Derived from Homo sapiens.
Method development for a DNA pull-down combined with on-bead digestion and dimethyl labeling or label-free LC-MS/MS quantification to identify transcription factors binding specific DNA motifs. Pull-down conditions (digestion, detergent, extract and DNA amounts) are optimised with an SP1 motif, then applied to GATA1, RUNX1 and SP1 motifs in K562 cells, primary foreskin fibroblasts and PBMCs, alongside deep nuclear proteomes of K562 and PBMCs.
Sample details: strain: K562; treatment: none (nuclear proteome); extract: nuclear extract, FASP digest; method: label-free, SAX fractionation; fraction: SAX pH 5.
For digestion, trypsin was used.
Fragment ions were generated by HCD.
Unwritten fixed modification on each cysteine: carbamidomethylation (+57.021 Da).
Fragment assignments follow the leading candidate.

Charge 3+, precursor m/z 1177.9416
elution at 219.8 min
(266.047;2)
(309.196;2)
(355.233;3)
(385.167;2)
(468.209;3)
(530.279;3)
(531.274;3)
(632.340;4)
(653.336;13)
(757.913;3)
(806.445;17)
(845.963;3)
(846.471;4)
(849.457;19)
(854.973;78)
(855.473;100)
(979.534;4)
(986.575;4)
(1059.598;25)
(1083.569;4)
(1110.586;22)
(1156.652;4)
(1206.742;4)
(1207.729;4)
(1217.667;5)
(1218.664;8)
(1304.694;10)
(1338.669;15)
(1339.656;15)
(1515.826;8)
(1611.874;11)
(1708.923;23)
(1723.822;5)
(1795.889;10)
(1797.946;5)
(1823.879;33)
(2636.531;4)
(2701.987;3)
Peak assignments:
530.279 → b4
653.336 → y5
757.913 → y14^2
806.445 → y15^2
845.963 → y16-H2O^2
846.471 → y16-NH3^2
849.457 → y7
854.973 → y16^2
855.473 → y16^2 13C
979.534 → b9
1059.598 → y9
1110.586 → b10
1217.667 → y11
1304.694 → y12
1338.669 → b12
1611.874 → y15
1708.923 → y16
1795.889 → a17
1823.879 → b17
Best hit: MLERPPALAMPMPTEGTPPPLSGTPIPVPAYFR (prob. 0.90)
PTMs: none
Formula: C162H255N39O43S3
Monoisotopic mass: 3530.8128 Da
Precursor mass error: -2.8 ppm
Backbone bonds with an ion: 12 of 32
Stretches of unproven order: M1-R4, P5-A9, P11-M12, P13-T17, P20-L21, G23-T24, P25-I26, P27-V28, P29-R33